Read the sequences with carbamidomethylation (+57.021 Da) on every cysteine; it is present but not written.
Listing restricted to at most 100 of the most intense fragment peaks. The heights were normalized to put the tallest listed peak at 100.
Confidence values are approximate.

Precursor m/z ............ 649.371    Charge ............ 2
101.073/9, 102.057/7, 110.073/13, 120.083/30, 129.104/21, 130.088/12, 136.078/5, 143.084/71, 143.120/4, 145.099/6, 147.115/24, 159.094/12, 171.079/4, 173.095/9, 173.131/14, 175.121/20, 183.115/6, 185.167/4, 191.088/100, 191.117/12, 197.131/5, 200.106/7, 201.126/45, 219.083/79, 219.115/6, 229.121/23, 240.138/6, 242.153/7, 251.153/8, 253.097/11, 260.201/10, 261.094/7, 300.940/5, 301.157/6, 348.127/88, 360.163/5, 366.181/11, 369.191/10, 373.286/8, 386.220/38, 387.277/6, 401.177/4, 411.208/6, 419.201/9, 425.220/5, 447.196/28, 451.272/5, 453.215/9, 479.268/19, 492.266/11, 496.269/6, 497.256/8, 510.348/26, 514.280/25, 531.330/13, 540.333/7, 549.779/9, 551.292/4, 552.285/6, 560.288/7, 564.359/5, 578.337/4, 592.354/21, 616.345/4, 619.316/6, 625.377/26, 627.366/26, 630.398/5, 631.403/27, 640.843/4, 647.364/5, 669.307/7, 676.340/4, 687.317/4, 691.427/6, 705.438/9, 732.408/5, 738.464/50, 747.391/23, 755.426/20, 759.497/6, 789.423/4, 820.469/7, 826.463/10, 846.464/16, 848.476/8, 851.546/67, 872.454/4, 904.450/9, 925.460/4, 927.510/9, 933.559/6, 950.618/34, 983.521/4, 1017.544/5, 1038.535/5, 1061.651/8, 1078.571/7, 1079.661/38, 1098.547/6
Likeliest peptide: SMEVILDHLLK [99%]
Theoretical neutral mass: 1296.7112 Da | Bonds covered: 9 of 10 | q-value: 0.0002 | Neutral mass: 1296.727 Da
Ions assigned: {"102.057": "immonium E", "110.073": "immonium H", "129.104": "y1-18", "130.088": "y1-17", "147.115": "y1", "191.088": "a2", "201.126": "int. EV-28", "219.083": "b2", "229.121": "int. EV", "251.153": "int. HL", "253.097": "int. DH", "260.201": "y2", "261.094": "int. ME", "348.127": "b3", "360.163": "int. MEV", "366.181": "int. LDH", "373.286": "y3", "419.201": "a4", "447.196": "b4", "479.268": "int. ILDH", "510.348": "y4", "531.330": "y9-18^2+", "540.333": "y9^2+", "560.288": "b5", "625.377": "y5", "738.464": "y6", "851.546": "y7", "925.460": "b8", "950.618": "y8", "1038.535": "b9", "1061.651": "y9-18", "1079.661": "y9"}

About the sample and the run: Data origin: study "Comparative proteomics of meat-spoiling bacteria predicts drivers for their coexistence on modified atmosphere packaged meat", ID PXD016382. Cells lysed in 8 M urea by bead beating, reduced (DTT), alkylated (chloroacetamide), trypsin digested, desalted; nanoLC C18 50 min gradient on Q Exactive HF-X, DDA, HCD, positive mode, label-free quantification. Experimental condition: material: bacterial cells; medium: meat simulation medium; time: exponential growth phase. Protein digestion was performed with trypsin. These are HCD spectra acquired on Q Exactive HF-X.